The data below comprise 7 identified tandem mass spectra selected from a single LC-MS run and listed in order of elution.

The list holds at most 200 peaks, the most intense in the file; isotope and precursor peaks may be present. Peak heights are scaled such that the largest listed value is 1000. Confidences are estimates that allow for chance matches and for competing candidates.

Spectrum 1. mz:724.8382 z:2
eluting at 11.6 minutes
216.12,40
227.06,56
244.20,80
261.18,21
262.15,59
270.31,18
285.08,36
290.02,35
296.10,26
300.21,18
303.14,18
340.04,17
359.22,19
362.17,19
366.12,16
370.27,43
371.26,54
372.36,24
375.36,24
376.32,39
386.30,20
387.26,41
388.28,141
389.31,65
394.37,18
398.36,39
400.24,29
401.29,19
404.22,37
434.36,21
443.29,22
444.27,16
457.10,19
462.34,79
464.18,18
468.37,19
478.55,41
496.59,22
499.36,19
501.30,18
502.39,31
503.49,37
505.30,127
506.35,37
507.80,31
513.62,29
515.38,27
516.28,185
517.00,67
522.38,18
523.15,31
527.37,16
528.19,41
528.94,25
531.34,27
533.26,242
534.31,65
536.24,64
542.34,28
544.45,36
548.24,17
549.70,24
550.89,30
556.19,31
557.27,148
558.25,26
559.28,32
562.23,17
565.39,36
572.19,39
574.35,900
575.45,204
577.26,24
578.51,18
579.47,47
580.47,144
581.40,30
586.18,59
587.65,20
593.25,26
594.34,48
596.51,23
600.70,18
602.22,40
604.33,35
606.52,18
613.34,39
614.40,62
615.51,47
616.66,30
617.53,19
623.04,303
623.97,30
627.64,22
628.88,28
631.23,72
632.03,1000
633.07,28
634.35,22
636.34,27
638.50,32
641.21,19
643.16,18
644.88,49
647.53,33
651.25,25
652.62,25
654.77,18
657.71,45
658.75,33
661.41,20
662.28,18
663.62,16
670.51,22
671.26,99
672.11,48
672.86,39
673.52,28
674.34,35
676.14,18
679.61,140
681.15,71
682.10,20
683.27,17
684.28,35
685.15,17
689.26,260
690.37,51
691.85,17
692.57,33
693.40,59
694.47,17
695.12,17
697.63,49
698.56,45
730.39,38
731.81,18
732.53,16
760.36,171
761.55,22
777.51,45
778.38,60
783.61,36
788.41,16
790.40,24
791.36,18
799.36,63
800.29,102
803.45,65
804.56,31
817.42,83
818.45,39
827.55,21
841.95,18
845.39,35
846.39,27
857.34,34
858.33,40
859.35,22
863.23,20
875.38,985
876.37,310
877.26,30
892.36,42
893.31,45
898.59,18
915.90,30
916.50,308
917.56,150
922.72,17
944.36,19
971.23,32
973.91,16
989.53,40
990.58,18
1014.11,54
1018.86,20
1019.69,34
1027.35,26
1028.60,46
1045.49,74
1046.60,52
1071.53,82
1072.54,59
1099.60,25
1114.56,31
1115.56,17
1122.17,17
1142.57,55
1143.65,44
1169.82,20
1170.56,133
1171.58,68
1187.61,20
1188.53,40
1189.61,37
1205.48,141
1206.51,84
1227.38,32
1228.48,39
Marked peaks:
- a2+, 216.12
- y2+, 262.15
- b3+, 404.22
- a4+, 505.30
- b4-NH3+ or b8++, 516.28
- b4+, 533.26
- b4+ isotope, 534.31
- y5-NH3+, 557.27
- y5-NH3+ isotope, 558.25
- y5+, 574.35
- y5+ isotope, 575.45
- a5+, 604.33
- b11++, 623.04
- y6-H2O+, 671.26
- y6-H2O+ isotope, 672.11
- y6+, 689.26
- y6+ isotope, 690.37
- b6+, 760.36
- b6+ isotope, 761.55
- y7-H2O+, 799.36
- y7-NH3+, 800.29
- y7+, 817.42
- y7+ isotope, 818.45
- b7-H2O+, 857.34
- b7-NH3+, 858.33
- b7-NH3+ isotope, 859.35
- b7+, 875.38
- b7+ isotope, 876.37
- y8+, 916.50
- y8+ isotope, 917.56
- y9+, 1045.49
- y9+ isotope, 1046.60
- b9-NH3+, 1071.53
- b9-NH3+ isotope, 1072.54
- b10-NH3+, 1170.56
- b10-NH3+ isotope, 1171.58
- y10-NH3+, 1188.53
- y10-NH3+ isotope, 1189.61
- y10+, 1205.48
- y10+ isotope, 1206.51
Top hit: SRC[Carbamidomethyl]EVQDRGVGW
Est. probability: 99%
Other possibilities: nothing close
Modified residues: carbamidomethylation on C3
Formula: C59H93N21O20S
Monoisotopic mass: 1447.6626 Da
Error: -0.6 ppm
Share of listed intensity explained: 49%
Stretches of unproven order: S1-R2, R8-V10

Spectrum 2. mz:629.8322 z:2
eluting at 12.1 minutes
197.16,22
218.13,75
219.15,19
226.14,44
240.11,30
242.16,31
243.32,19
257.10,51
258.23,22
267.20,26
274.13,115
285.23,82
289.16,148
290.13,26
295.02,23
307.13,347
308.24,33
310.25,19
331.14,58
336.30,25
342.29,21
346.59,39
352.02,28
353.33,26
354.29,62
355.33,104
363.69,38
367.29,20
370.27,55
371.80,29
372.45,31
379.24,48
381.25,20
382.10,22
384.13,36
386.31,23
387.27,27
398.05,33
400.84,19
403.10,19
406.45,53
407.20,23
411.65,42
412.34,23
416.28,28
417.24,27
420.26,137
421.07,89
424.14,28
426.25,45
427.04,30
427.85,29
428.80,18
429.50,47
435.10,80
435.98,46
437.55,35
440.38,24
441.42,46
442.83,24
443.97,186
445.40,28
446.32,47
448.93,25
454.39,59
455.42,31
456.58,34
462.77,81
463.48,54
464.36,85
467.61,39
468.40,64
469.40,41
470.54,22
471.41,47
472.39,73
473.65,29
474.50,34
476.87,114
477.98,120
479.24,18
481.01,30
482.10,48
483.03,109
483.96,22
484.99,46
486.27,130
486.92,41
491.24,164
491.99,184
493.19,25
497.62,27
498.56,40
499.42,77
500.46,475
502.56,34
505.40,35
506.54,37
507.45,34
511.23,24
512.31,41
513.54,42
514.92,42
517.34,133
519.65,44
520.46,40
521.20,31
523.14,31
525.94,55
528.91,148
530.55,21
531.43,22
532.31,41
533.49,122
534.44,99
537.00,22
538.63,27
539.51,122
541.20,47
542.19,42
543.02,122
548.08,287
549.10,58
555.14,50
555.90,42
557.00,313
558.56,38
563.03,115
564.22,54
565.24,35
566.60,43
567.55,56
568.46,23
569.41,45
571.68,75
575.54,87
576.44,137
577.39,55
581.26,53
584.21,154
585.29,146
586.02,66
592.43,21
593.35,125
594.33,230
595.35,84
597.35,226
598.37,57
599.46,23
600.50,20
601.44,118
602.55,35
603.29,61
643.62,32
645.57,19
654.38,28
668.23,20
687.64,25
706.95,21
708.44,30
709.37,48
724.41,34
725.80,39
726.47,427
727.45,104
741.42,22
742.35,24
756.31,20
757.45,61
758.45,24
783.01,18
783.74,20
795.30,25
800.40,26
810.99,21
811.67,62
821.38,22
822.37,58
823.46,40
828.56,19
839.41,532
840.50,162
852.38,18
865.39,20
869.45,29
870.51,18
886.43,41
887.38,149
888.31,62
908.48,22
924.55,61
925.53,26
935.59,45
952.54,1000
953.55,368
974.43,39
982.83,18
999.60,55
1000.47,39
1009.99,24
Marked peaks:
- b2-H2O+, 267.20
- b2+, 285.23
- y3-H2O+, 289.16
- y3+, 307.13
- b3-NH3+, 355.33
- y4+, 420.26
- y5+, 533.49
- b9++, 557.00
- b5+, 597.35
- b5+ isotope, 598.37
- b6+, 726.47
- b6+ isotope, 727.45
- b7+, 839.41
- b7+ isotope, 840.50
- y8+, 887.38
- y8+ isotope, 888.31
- b8+, 952.54
- b8+ isotope, 953.55
Top hit: RKSPQELLC[Carbamidomethyl]GA
Est. probability: 99%
Other possibilities: nothing close
Modified residues: carbamidomethylation on C9
Formula: C52H91N17O17S
Monoisotopic mass: 1257.6500 Da
Error: -0.1 ppm
Share of listed intensity explained: 32%
Stretches of unproven order: R1-K2, P4-Q5, G10-A11

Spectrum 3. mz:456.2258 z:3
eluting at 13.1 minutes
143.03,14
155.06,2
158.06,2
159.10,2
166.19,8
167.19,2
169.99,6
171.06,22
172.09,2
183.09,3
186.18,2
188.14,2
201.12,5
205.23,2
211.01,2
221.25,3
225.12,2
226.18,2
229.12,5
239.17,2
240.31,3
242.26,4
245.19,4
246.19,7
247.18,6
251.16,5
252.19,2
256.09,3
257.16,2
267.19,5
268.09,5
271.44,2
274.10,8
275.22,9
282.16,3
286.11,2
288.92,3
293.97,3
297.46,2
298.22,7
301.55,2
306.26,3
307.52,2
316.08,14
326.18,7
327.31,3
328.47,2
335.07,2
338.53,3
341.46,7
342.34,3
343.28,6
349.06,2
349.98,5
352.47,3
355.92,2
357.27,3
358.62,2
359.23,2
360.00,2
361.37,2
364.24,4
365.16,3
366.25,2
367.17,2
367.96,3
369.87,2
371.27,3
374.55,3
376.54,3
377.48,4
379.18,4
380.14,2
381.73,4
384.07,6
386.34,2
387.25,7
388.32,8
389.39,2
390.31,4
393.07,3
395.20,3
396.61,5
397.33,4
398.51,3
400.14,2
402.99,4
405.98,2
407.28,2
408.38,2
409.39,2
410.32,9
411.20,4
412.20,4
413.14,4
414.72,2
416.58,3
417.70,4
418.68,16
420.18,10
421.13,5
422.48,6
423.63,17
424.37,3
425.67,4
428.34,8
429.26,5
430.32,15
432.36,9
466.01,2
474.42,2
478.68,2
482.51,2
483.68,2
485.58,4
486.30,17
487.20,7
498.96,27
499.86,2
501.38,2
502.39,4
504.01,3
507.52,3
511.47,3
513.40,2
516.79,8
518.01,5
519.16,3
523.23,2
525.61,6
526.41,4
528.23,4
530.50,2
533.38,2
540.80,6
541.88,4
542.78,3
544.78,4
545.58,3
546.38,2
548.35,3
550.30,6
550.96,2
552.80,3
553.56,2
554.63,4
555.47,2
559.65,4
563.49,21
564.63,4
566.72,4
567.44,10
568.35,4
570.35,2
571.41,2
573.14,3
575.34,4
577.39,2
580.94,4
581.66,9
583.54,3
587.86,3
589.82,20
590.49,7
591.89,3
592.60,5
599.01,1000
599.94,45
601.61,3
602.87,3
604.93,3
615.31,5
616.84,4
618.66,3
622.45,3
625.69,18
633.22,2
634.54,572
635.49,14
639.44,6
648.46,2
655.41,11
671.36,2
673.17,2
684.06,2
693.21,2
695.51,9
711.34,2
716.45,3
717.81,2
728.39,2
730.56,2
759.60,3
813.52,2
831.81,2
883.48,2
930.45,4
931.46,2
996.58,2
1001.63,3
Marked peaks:
- b2+, 171.06
- y8++, 498.96
- y9++, 563.49
- y10++, 599.01
- y11++, 634.54
Top hit: VAAEDWKKGDTF
Est. probability: 90%
Other possibilities: nothing close
Modified residues: none
Formula: C62H91N15O20
Monoisotopic mass: 1365.6565 Da
Error: -0.7 ppm
Share of listed intensity explained: 66%
Stretches of unproven order: D5-F12

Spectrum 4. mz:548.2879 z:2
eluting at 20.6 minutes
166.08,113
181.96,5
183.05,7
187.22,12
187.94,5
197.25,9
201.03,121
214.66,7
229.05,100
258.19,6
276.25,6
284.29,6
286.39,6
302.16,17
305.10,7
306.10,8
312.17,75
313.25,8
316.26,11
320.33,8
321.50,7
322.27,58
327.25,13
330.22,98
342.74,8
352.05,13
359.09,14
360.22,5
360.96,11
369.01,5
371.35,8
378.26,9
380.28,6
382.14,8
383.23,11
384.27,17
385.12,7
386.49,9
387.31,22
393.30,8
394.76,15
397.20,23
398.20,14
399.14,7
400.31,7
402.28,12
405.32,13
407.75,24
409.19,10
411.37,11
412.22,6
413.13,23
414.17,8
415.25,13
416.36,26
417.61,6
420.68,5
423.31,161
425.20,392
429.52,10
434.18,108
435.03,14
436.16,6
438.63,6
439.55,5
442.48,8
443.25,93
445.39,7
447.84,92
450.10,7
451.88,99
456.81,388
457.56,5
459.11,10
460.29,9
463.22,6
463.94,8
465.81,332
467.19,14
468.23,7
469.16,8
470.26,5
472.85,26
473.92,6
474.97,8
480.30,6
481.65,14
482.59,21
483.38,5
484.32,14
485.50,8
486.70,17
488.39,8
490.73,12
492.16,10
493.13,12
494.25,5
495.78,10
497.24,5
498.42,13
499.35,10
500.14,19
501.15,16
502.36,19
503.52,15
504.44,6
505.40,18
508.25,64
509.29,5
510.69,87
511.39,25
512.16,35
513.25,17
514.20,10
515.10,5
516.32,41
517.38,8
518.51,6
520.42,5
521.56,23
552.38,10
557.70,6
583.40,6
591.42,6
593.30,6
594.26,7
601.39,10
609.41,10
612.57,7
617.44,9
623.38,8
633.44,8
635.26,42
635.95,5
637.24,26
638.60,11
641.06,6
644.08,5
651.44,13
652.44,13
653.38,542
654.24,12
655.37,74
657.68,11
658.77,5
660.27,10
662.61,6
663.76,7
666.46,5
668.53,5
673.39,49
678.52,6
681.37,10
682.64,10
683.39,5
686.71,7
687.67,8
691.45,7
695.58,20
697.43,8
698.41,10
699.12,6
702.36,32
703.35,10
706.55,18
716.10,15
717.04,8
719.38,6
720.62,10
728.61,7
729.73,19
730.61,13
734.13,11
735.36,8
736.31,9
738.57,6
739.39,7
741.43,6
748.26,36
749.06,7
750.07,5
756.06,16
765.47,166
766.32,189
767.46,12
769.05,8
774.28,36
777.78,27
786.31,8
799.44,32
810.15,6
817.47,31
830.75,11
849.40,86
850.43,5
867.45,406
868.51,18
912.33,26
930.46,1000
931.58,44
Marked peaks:
- y1+, 166.08
- a2+, 201.03
- b2+, 229.05
- b3-H2O+, 312.17
- y2+, 322.27
- b3+, 330.22
- y3+, 423.31
- b4-H2O+ or y7-H2O++, 425.20
- y7++, 434.18
- b4+, 443.25
- b8++, 465.81
- a5+, 516.32
- y5-H2O+, 635.26
- y5+, 653.38
- y5+ isotope, 654.24
- b6-H2O+, 655.37
- b6+, 673.39
- y6-H2O+, 748.26
- y6+, 766.32
- y6+ isotope, 767.46
- b7+, 774.28
- y7-H2O+, 849.40
- y7-H2O+ isotope, 850.43
- y7+, 867.45
- y7+ isotope, 868.51
- b8-H2O+, 912.33
- b8+, 930.46
- b8+ isotope, 931.58
Top hit: DITLTETRF
Est. probability: 99%
Other possibilities: nothing close
Modified residues: none
Formula: C48H78N12O17
Monoisotopic mass: 1094.5608 Da
Error: +0.4 ppm
Share of listed intensity explained: 62%
Stretches of unproven order: D1-I2, T5-E6

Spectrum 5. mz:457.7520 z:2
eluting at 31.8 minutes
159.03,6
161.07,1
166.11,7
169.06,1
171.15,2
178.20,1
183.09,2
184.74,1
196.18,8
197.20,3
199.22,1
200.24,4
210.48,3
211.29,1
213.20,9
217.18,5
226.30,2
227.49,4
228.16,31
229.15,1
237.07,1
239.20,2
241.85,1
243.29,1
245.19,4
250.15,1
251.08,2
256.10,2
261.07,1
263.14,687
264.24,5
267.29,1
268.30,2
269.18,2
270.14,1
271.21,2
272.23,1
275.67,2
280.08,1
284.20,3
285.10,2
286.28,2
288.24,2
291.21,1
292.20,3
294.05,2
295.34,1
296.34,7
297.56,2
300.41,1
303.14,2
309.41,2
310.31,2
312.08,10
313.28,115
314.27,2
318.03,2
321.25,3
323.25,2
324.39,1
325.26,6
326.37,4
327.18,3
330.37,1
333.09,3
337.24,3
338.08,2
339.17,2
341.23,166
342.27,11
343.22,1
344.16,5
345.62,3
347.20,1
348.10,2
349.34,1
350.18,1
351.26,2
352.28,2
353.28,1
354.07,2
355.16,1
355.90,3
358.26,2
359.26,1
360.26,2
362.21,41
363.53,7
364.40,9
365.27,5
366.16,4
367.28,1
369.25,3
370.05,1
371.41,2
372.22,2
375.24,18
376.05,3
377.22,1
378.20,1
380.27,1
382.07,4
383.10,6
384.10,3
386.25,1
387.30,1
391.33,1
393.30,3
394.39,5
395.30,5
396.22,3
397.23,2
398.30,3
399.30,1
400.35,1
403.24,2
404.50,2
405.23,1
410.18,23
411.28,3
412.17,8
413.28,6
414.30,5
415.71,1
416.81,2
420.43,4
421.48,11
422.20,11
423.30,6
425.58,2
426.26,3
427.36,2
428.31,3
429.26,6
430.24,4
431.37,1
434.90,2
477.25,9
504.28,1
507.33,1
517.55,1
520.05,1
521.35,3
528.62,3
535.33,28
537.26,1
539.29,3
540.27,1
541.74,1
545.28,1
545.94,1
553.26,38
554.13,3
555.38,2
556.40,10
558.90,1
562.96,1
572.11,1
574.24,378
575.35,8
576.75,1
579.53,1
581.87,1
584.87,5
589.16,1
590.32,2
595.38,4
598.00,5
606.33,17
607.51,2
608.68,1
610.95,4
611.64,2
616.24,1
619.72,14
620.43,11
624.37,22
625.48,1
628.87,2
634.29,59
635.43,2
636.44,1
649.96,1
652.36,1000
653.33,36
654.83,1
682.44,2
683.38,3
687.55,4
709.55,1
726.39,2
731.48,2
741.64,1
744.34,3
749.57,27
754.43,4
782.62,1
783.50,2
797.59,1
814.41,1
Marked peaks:
- b3+, 228.16
- y2+, 263.14
- a4+, 313.28
- b4+, 341.23
- y3+, 362.21
- b6-H2O+, 535.33
- b6+, 553.26
- b6+ isotope, 554.13
- y5+, 574.24
- y5+ isotope, 575.35
- a7+, 624.37
- b7-H2O+, 634.29
- b7-H2O+ isotope, 635.43
- b7+, 652.36
- b7+ isotope, 653.33
- b8+, 749.57
Top hit: LGGLPDVPF
Est. probability: 99%
Other possibilities: nothing close
Modified residues: none
Formula: C44H67N9O12
Monoisotopic mass: 913.4909 Da
Error: -1.6 ppm
Share of listed intensity explained: 82%
Stretches of unproven order: L1-G3, P5-D6

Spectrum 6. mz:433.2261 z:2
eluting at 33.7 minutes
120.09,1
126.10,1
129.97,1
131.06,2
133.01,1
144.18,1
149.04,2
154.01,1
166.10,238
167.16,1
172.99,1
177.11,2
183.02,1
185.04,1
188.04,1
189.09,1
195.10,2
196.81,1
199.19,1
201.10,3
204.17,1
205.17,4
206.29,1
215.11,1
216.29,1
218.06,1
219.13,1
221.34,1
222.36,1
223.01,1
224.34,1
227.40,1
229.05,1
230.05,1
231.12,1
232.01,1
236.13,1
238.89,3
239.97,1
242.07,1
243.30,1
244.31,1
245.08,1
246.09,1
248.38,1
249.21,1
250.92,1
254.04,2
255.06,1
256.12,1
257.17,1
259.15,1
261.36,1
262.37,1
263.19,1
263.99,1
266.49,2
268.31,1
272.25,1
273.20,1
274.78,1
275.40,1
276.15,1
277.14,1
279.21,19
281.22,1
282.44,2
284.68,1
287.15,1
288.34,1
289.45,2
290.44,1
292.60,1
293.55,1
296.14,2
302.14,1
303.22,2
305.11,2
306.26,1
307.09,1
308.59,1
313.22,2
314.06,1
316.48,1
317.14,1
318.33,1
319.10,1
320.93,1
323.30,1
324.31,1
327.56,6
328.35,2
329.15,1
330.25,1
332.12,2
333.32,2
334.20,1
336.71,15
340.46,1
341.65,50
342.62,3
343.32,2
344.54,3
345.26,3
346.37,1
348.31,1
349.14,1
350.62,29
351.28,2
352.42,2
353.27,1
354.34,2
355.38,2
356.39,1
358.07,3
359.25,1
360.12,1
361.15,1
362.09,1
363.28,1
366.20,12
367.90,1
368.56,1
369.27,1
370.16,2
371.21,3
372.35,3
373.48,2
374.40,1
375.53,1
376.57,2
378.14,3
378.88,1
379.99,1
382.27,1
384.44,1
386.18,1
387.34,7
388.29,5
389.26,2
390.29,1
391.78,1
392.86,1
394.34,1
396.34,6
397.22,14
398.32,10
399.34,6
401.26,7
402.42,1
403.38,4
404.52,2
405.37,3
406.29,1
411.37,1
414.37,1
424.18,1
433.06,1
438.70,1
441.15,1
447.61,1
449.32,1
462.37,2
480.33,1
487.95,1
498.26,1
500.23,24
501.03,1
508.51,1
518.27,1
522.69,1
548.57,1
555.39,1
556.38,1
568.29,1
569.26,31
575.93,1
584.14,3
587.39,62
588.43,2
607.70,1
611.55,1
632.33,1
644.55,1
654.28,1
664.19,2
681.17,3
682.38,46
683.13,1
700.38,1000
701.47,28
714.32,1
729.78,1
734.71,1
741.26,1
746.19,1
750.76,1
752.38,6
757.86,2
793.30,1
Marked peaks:
- y1+, 166.10
- b5+, 500.23
- b6-H2O+, 569.26
- b6+, 587.39
- b6+ isotope, 588.43
- b7-H2O+, 682.38
- b7+, 700.38
- b7+ isotope, 701.47
Top hit: PPSFASIF
Est. probability: 90%
Other possibilities: nothing close
Modified residues: none
Formula: C43H60N8O11
Monoisotopic mass: 864.4382 Da
Error: -0.6 ppm
Share of listed intensity explained: 79%
Stretches of unproven order: P1-A5

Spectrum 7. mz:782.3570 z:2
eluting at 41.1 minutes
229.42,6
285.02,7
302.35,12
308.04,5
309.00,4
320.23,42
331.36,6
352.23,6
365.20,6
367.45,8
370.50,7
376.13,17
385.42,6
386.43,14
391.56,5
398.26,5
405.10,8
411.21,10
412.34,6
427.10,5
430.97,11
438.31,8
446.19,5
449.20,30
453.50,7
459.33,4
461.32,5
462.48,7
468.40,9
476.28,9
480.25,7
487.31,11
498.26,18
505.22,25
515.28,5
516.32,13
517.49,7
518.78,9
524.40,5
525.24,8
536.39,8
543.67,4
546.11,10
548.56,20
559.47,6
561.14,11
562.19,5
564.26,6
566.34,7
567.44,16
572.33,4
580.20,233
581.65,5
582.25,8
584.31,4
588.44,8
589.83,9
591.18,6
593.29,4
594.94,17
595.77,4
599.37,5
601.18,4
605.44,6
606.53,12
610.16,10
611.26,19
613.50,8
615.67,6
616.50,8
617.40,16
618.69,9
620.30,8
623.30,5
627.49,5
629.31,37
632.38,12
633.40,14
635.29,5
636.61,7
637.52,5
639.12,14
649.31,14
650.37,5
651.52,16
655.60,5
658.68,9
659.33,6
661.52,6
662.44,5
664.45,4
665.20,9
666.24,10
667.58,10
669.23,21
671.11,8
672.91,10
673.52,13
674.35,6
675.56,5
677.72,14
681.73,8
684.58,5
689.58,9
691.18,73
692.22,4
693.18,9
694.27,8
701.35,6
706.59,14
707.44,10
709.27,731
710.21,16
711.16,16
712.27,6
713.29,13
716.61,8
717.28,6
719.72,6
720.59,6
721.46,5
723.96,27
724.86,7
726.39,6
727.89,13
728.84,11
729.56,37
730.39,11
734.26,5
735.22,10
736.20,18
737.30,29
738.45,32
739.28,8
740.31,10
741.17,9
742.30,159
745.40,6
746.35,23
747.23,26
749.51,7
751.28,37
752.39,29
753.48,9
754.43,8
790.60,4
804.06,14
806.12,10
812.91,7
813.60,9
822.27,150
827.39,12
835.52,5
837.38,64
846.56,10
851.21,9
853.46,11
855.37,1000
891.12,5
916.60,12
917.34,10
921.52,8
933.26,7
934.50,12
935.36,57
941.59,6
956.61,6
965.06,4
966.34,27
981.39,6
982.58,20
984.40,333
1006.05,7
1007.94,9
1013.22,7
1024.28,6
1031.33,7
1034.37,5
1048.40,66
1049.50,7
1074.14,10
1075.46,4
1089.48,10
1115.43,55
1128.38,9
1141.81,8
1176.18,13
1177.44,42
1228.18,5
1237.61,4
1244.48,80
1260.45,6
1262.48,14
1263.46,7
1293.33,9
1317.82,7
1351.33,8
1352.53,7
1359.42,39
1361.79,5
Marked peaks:
- y2+, 320.23
- y3+, 449.20
- y4+, 580.20
- b6+, 629.31
- y5-H2O+, 691.18
- y5-H2O+ isotope, 692.22
- y5+, 709.27
- y5+ isotope, 710.21
- b7+, 742.30
- y6+, 822.27
- b8-H2O+, 837.38
- b8+, 855.37
- y7+, 935.36
- b9-H2O+, 966.34
- b9+, 984.40
- y8+, 1048.40
- y8+ isotope, 1049.50
- b10+, 1115.43
- y9+, 1177.44
- b11+, 1244.48
- b12+, 1359.42
Top hit: MGPTELLIEMEDW
Est. probability: 99%
Other possibilities: nothing close
Modified residues: none
Formula: C69H106N14O23S2
Monoisotopic mass: 1562.6997 Da
Error: -0.1 ppm
Share of listed intensity explained: 66%
Stretches of unproven order: M1-T4

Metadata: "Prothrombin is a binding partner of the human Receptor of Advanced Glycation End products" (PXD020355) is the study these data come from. The sample derives from Homo sapiens. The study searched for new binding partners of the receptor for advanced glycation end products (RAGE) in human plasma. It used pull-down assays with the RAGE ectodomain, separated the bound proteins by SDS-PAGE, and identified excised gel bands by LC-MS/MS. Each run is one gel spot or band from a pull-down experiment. Sample details: material: plasma; extract: pull-down eluate, SDS-PAGE gel band, trypsin and chymotrypsin in-gel digest; fraction: gel spot 14. Proteolysis was carried out with chymotrypsin. MS instrument: LTQ Orbitrap | fragmentation: CID. MS2 resolution: low (0.5 m/z tolerance).